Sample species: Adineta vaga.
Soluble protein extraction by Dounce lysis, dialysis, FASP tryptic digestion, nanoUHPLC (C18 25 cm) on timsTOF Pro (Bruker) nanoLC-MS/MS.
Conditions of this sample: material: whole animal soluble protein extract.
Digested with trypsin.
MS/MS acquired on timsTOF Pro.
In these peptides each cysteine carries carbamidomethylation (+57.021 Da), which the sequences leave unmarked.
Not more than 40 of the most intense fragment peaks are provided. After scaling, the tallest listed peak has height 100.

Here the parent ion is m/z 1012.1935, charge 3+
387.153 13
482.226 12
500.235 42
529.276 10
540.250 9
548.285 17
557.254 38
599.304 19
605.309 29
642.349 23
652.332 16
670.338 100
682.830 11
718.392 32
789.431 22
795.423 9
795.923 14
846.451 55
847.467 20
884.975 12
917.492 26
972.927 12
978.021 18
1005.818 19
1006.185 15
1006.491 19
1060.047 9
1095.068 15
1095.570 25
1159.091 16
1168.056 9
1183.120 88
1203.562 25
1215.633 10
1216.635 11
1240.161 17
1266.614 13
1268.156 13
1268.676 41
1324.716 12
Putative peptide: AADELGLPQGIHVGSPLIDAYAGALGGLACK
Assignment confidence: 0.90
Calculated monoisotopic mass: 3033.5594 Da
Precursor mass error: -0.2 ppm
Explained intensity: 75%
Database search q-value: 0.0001
Measured neutral mass: 3033.559 Da
Interpreted peaks: y5+ (548.285); y6+ (605.309); y7+ (718.392); y8+ (789.431); y9+ (846.451); y10+ (917.492); y13+ (1266.614); y16++ (795.423); y24++ (1183.120); y26++ (1268.156); y27++ (1324.716); b4+ (387.153); b5+ (500.235); b6+ (557.254); b7+ (670.338); b18++ (884.975); b20++ (978.021); b22++ (1095.068); b24++ (1159.091); b25++ (1215.633); b5-H2O+ (482.226); b7-H2O+ (652.332); b13-H2O++ (642.349); prec-H2O+++ (1006.185); y16++ isotope (795.923); b22++ isotope (1095.570)